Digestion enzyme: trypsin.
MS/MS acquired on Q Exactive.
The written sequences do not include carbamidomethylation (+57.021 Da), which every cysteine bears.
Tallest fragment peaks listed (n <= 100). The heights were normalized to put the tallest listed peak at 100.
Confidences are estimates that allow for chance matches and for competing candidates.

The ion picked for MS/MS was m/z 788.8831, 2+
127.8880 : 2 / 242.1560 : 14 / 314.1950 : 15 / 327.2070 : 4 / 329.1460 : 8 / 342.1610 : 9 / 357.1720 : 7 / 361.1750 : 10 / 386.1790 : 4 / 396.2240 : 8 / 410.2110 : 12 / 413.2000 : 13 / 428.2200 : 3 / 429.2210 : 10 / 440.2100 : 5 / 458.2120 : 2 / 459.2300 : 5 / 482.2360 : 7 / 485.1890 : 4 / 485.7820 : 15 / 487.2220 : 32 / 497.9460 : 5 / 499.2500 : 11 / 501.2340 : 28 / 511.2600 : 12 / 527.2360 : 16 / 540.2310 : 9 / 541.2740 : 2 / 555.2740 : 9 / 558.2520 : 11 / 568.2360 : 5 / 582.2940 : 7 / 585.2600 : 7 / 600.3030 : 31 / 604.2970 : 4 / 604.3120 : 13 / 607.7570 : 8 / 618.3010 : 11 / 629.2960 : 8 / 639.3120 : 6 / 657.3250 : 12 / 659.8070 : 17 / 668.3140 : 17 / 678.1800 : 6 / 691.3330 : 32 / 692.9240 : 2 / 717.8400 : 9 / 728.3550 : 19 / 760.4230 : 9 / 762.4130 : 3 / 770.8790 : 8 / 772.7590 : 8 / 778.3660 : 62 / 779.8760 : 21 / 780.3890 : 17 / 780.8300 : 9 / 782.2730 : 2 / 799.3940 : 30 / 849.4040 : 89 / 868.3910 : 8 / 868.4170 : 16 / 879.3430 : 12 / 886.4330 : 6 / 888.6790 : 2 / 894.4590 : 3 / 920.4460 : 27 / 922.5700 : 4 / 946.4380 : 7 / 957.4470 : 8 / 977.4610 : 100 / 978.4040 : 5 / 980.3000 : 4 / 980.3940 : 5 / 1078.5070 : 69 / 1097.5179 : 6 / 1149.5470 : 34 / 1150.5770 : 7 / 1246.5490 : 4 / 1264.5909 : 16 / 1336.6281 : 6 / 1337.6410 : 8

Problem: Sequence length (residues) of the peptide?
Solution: Length: 18 residues.

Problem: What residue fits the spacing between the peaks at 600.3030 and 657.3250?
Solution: Peak-to-peak difference 57.0220; matches glycine (G), residue mass 57.0215.

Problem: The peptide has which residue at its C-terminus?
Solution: Arginine, i.e. R.

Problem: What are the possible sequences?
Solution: AAVADATGAASSAATDAR
Probability: 90%

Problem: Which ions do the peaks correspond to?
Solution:
* 410.2110 = b5-H2O
* 428.2200 = b5
* 499.2500 = b6
* 582.2940 = b7-H2O
* 600.3030 = b7
* 604.3120 = y6
* 639.3120 = b8-H2O
* 657.3250 = b8
* 659.8070 = y15-NH3^2
* 668.3140 = y15^2
* 691.3330 = y7
* 717.8400 = y16^2
* 728.3550 = b9
* 778.3660 = y8
* 779.8760 = prec-H2O^2
* 799.3940 = b10
* 849.4040 = y9
* 868.4170 = b11-H2O
* 886.4330 = b11
* 920.4460 = y10
* 977.4610 = y11
* 1078.5070 = y12
* 1097.5179 = b14-H2O
* 1149.5470 = y13
* 1246.5490 = y14-H2O
* 1264.5909 = y14

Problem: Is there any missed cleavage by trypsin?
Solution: Missed cleavages: none.

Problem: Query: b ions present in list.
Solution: b5, b6, b7, b8, b9, b10 and b11.

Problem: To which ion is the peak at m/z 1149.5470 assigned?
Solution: The identity of the m/z 1149.5470 peak is y13: the last 13 residues (ATGAASSAATDAR), charge 1+.